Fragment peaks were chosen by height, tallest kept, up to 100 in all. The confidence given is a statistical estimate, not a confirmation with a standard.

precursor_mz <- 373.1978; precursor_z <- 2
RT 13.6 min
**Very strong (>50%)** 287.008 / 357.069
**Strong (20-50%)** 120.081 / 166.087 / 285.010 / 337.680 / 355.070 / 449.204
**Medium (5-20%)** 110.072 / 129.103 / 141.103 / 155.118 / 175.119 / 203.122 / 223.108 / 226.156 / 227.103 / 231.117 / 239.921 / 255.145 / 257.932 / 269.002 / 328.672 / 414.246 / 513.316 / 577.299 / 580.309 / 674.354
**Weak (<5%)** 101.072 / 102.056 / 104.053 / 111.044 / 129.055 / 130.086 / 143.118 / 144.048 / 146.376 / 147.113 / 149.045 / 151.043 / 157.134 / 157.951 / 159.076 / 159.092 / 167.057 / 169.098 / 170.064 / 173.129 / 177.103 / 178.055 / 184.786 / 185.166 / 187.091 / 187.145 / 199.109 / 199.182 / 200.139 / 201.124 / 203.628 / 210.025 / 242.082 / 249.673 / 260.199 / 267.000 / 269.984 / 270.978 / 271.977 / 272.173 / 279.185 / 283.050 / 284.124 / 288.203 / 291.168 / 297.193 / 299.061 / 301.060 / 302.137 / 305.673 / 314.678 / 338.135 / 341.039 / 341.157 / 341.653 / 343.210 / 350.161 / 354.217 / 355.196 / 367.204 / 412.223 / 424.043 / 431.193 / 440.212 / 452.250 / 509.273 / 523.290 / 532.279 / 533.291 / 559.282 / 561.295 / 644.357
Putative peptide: APKPEGF (good)
Precursor error: +0.5 ppm
Explained intensity: 28%
Protein match: RNA-binding protein EWS (EWSR1, Q01844)
Species: Homo sapiens
Observed mass: 744.381 Da
Cleavage: one end was not made by the enzyme
Residues the ladder does not order: P4-E5
Marked peaks: 337.68 y6++, 120.08 imm(F), 449.20 y4, 166.09 y1, 577.30 y5, 674.35 y6, 141.10 a2, 223.11 y2, 328.67 y6-H2O++, 580.31 b6, 169.10 b2, 284.12 internal-PEG, 523.29 b5, 431.19 y4-H2O, 509.27 internal-PKPEG, 297.19 b3, 279.19 b3-H2O, 452.25 internal-PKPE, 102.06 imm(E), 412.22 internal-KPEG, 355.20 internal-KPE

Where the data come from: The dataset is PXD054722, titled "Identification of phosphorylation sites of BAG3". Species: Homo sapiens. Experimental condition: strain: HEK293; material: cells; genotype: BAG3-FLAG + empty Myc vector; extract: anti-FLAG immunoprecipitate, BAG3 gel band, trypsin digest. Proteins were cut into peptides with trypsin. These are HCD spectra acquired on Q Exactive.